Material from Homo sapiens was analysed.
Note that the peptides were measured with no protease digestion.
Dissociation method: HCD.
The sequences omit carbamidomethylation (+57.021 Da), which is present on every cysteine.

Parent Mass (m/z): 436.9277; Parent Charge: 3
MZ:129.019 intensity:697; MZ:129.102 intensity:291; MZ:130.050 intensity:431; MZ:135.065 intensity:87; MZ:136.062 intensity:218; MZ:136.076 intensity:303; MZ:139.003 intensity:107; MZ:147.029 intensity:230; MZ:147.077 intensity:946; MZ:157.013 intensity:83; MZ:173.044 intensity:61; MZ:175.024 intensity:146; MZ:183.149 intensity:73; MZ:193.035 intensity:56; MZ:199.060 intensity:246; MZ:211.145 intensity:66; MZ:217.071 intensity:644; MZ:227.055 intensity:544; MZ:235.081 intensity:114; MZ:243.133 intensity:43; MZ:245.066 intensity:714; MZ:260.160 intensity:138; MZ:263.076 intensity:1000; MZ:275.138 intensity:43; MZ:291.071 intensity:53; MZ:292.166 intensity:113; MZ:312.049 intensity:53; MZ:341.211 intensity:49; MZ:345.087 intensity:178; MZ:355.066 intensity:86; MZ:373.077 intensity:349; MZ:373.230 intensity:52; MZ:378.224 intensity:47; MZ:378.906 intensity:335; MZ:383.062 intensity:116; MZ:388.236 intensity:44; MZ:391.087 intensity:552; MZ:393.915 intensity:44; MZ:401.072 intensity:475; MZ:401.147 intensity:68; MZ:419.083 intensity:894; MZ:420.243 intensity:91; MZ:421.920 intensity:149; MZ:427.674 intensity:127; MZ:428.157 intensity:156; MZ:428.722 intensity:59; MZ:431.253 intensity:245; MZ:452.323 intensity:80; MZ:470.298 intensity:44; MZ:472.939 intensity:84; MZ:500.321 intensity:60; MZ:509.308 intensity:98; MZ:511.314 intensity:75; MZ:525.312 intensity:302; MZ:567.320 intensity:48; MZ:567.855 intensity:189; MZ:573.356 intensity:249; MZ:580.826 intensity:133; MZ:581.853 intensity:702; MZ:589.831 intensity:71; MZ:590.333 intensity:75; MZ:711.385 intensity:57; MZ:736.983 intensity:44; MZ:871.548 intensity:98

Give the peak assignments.
y1+ +Q (147.077), y2+ +I (260.160), y4+ +PI (470.298), y8++ (509.308), y9++ +K (573.356), b2+ +YK (292.166), b5+ +KYQ (711.385), b6++ +K (420.243), b8++ +PI (525.312), b9++ +I (581.853), y1-NH3+ (130.050), y2-NH3+ (243.133), b2-NH3+ (275.138), p-NH3+++ (431.253), KPII internal (452.323), imm(Y) (136.076)

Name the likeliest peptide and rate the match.
1. YKKYQKPIIQ | almost certain

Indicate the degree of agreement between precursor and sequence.
Referenced to the computed m/z of 436.9273, the error is +0.8 ppm.